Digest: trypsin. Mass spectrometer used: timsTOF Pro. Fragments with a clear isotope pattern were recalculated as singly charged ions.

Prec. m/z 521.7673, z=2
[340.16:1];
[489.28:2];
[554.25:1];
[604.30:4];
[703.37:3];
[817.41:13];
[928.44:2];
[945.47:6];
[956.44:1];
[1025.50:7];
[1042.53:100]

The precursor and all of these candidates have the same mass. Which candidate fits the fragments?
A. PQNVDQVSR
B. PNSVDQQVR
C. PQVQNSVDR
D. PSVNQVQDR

A (PQNVDQVSR). Totals of matched b and y ions: 7 for A, 1 for B, 2 for C and 1 for D.

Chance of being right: 0.99
Peak annotations:
1042.53 parent
817.41 y7
945.47 y8
604.30 y5
703.37 y6
489.28 y4
928.44 y8-NH3
554.25 b5
340.16 b3